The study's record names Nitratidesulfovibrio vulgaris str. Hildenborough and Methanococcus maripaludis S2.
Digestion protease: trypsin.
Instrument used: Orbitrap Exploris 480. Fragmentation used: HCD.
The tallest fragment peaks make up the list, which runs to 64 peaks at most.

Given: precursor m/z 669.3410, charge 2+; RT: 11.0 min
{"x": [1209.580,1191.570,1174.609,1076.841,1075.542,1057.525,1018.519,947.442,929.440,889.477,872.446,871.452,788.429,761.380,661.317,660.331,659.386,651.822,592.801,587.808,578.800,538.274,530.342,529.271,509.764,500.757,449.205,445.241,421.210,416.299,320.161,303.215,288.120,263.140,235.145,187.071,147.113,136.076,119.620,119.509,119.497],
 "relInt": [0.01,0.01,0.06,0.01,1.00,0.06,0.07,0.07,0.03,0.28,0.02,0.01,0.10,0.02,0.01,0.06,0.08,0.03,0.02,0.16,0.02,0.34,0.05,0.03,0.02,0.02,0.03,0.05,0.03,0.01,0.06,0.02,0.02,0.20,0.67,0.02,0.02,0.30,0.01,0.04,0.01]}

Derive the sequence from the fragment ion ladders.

Precursor (2+) at m/z 669.3410: neutral mass 1336.667 Da.

From a start of water plus a proton (19.018), the y ions read from the C-terminal end:
y1 147.113: +128.095 = K
y2 303.215: +156.102 = R
y3 416.299: +113.084 = L/I
y4 530.342: +114.043 = N
y5 659.386: +129.044 = E
y6 788.429: +129.043 = E
y7 889.477: +101.048 = T
y8 1018.519: +129.042 = E
y9 1075.542: +57.023 = G
y10 1174.609: +99.067 = V
The whole peptide (MH+) lies 163.07 above the last y ion, matching Y

b ions, from the N-terminus, starting at a proton (1.007):
b2 263.140: +262.133 = possibly V + Y (order not shown)
b3 320.161: +57.021 = G
b4 449.205: +129.044 = E
b ion 1191.570: +742.365 = an unresolved gap
The gap from the last b ion to the whole peptide (MH+, less water) is 128.09, which corresponds to K

The sequence assigned to this spectrum is YVGETEENLRK, and its computed mass is 1336.662 Da. Telling L from I takes more than these masses.

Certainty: 0.99
Identified fragments:
mz,ion
147.113,y1
303.215,y2
416.299,y3
530.342,y4
659.386,y5
788.429,y6
889.477,y7
445.241,y7++
1018.519,y8
509.764,y8++
1075.542,y9
538.274,y9++
1174.609,y10
587.808,y10++
263.140,b2
320.161,b3
449.205,b4
1191.570,b10
872.446,y7-NH3
500.757,y8-H2O++
1057.525,y9-H2O
529.271,y9-H2O++
578.800,y10-H2O++
235.145,a2
421.210,a4
660.331,p-H2O++
187.071,GE internal
288.120,GET internal
136.076,Y immonium